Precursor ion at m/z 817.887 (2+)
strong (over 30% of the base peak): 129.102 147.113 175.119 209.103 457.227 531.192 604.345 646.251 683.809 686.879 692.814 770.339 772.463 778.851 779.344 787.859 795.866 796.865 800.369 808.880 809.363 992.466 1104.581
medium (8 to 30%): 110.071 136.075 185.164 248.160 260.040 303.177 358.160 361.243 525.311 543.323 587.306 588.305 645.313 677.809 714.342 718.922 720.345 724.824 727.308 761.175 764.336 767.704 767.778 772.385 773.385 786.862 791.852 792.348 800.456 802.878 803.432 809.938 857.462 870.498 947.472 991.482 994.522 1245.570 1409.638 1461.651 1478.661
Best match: AHGQDLGTLGSC[Carbamidomethyl]LQR with a sodium ion in place of a proton (+21.982 Da); the site is not settled [toss-up]
Annotation:
- 110.071: H immonium
- 175.119: y1
- 209.103: b2
- 303.177: y2
- 531.192: b5
- 645.313: y5-H2O
- 720.345: y6
- 808.880: p-H2O²⁺
- 1104.581: y10
- 1409.638: y13-NH3

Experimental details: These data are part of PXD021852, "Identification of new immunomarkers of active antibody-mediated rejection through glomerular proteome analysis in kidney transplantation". Sample organism: Homo sapiens. Recorded for this sample: material: laser-microdissected glomeruli from FFPE kidney allograft biopsy. The enzyme used for digestion was trypsin. Note that the instrument was Orbitrap Fusion Lumos.